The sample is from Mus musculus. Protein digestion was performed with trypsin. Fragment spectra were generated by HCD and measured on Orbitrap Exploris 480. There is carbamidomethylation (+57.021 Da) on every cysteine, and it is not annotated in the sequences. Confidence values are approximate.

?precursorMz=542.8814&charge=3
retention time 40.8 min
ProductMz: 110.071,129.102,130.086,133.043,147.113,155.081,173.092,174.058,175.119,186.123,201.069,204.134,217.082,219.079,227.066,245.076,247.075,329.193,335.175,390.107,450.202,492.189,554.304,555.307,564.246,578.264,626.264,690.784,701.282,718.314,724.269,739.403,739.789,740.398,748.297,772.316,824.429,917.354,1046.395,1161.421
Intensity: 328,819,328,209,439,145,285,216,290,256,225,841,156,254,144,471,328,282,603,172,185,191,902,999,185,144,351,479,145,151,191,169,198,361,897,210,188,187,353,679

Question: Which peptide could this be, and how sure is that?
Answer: MDEARDNACNDMGK
Probability correct: 99%
Runners-up: -

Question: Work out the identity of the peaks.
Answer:
ion	m/z
y13^2	748.30
y2	204.13
y1-18	129.10
y3	335.18
y12^2	690.78
y1	147.11
y11^2	626.26
y1-17	130.09
b2	247.08
y2-18	186.12
a2	219.08
immonium C(cam)	133.04
y13-17^2	739.79
y6	724.27
y4	450.20
y5	564.25
int CND	390.11

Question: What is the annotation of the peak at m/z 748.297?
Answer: m/z 748.297 is identified as y13^2, representing the last 13 residues (DEARDNACNDMGK), charge 2+.

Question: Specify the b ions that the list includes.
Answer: b2.

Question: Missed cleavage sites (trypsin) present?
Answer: The peptide has 1, after R5.

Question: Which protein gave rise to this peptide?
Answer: Protein C10 (Grcc10, O35127), residues 36 to 49.